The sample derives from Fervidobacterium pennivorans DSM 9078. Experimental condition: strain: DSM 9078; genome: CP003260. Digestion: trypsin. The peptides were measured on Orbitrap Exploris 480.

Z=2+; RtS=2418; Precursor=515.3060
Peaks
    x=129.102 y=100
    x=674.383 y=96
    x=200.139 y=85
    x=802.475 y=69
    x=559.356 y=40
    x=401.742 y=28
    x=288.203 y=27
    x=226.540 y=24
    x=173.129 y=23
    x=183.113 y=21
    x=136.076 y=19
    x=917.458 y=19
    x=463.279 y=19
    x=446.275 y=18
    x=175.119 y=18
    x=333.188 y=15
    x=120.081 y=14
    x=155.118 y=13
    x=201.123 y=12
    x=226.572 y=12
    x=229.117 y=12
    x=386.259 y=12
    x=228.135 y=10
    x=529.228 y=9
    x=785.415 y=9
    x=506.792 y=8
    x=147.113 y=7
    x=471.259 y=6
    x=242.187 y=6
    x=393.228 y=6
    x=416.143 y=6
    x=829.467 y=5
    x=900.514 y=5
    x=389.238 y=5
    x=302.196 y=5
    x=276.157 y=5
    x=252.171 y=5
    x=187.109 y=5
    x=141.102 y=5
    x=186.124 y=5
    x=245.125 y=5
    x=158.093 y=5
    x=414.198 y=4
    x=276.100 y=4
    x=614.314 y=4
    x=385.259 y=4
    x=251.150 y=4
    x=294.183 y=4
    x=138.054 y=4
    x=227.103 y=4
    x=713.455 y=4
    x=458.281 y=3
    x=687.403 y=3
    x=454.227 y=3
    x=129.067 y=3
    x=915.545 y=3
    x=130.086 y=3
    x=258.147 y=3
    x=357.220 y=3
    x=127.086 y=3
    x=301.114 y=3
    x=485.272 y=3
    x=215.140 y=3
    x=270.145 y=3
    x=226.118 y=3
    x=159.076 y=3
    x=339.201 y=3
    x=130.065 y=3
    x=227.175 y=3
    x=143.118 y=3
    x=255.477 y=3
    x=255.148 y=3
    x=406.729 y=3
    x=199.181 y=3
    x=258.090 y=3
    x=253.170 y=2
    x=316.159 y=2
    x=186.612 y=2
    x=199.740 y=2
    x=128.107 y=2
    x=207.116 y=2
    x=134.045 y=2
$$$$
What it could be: {"NLKDIIASR": "confident, 99%"}
Chemical formula: C44H80N14O14
Monoisotopic mass: 1028.5978 Da
Share of listed intensity explained: 49%
Cleavages seen: 7 of 8
Organism: Fervidobacterium pennivorans
Precursor neutral mass: 1028.597 Da
Explained peaks: 674.383 y6 | 200.139 a2 | 802.475 y7 | 559.356 y5 | 401.742 y7^2 | 446.275 y4 | 175.119 y1 | 333.188 y3 | 201.123 int(DI-28) | 229.117 int(DI) | 228.135 b2 | 506.792 parent-17^2 | 471.259 b4 | 242.187 int(LK) | 393.228 y7-17^2 | 245.125 y2-17 | 158.093 y1-17 | 458.281 y8^2 | 454.227 b4-17 | 159.076 int(AS) | 339.201 b3-17 | 227.175 int(II) | 199.181 int(II-28) | 316.159 y3-17